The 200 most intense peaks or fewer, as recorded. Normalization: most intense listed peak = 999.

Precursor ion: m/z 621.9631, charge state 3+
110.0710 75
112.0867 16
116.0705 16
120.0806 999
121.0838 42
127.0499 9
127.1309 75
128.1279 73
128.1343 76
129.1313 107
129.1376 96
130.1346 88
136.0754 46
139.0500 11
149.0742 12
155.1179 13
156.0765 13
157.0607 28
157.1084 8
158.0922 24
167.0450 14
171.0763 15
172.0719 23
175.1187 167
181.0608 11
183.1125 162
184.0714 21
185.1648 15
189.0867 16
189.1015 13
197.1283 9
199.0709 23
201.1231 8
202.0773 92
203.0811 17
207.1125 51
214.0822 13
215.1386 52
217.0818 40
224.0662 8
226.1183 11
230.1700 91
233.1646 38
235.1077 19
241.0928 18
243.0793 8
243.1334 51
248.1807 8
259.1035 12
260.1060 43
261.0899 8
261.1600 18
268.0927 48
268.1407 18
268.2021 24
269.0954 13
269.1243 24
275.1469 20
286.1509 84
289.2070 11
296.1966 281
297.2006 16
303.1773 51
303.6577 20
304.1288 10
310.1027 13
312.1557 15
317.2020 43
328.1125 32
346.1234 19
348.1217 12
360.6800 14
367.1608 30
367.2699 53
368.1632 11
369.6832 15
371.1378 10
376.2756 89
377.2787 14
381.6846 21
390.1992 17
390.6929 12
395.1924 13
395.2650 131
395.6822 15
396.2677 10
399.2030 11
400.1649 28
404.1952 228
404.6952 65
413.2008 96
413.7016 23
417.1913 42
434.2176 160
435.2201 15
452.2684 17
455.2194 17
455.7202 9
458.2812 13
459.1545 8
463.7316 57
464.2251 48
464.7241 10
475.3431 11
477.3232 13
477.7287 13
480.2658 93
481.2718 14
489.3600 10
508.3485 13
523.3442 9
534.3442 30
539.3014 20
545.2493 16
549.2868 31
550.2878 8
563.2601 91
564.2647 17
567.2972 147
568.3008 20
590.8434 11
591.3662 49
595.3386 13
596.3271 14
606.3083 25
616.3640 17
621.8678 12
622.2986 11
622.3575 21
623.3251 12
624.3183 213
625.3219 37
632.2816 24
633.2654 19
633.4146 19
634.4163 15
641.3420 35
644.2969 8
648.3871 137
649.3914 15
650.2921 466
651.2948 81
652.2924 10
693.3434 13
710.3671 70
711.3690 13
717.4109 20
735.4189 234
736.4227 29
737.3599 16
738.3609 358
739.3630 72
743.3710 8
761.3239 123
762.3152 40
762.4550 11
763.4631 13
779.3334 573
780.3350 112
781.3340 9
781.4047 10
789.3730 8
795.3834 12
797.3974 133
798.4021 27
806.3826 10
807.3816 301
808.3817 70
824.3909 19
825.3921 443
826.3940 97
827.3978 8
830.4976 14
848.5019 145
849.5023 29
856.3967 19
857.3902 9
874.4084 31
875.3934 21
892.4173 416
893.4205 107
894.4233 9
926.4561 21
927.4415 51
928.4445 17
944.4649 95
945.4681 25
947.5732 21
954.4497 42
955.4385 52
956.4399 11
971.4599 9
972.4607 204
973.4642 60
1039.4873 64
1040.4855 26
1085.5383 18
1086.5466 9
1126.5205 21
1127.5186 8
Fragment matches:
175.1187	y1
303.1773	y2
434.2176	y3
563.2601	y4
650.2921	y5
779.3334	y6
892.4173	y7
1039.4873	y8
1126.5205	y9
317.2020	b1
480.2658	b2
567.2972	b3
624.3183	b4
738.3609	b5
825.3921	b6
972.4607	b7
1085.5383	b8
157.1084	y1-H2O
158.0922	y1-NH3
286.1509	y2-NH3
417.1913	y3-NH3
545.2493	y4-H2O
632.2816	y5-H2O
633.2654	y5-NH3
761.3239	y6-H2O
762.3152	y6-NH3
874.4084	y7-H2O
875.3934	y7-NH3
549.2868	b3-H2O
606.3083	b4-H2O
807.3816	b6-H2O
954.4497	b7-H2O
955.4385	b7-NH3
289.2070	a1
452.2684	a2
539.3014	a3
596.3271	a4
710.3671	a5
797.3974	a6
944.4649	a7
172.0719	GN internal
189.0867	ES-CO internal
199.0709	ES-H2O internal
207.1125	SF-CO internal
215.1386	LE-CO internal
217.0818	ES internal
233.1646	FL-CO internal
235.1077	SF internal
241.0928	SGN-H2O internal
243.0793	EM-H2O internal
243.1334	LE internal
259.1035	SGN internal
260.1060	MQ internal
261.0899	EM internal
261.1600	FL internal
328.1125	ESE-H2O internal
346.1234	ESE internal
348.1217	SEM internal
390.1992	FLE internal
112.0867	imm R-NH3
120.0806	imm F
136.0754	imm Y
230.1700	cleaved tag
127.1309	tag reporter
128.1279	tag reporter
128.1343	tag reporter
129.1313	tag reporter
129.1376	tag reporter
130.1346	tag reporter
121.0838	imm F 13C
435.2201	y3 13C
481.2718	b2 13C
550.2878	b3-H2O 13C
564.2647	y4 13C
568.3008	b3 13C
625.3219	b4 13C
651.2948	y5 13C
652.2924	y5 13C2
711.3690	a5 13C
739.3630	b5 13C
780.3350	y6 13C
781.3340	y6 13C2
798.4021	a6 13C
808.3817	b6-H2O 13C
826.3940	b6 13C
827.3978	b6 13C2
893.4205	y7 13C
894.4233	y7 13C2
945.4681	a7 13C
956.4399	b7-NH3 13C
973.4642	b7 13C
1040.4855	y8 13C
1086.5466	b8 13C
1127.5186	y9 13C
Assignment: [TMT6plex]-SYSGNSFLESEMQR (secure)
Modified residues: a TMT 6/10/11-plex tag on the N-terminus
Formula: C76[13C]4H123N20[15N]O28S
Theoretical neutral mass: 1862.8672 Da
Bonds covered: 13 of 13
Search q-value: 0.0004
Measured neutral mass: 1862.867 Da
Stretches of unproven order: none

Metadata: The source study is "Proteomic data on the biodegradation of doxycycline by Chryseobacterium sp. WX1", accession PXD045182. Source species: Chryseobacterium sp. P567. Sample conditions: strain: WX1; material: cells; time: 24 h; medium: doxycycline degradation medium. The proteins had been digested by trypsin. Fragmentation: HCD; instrument: Orbitrap Exploris 480.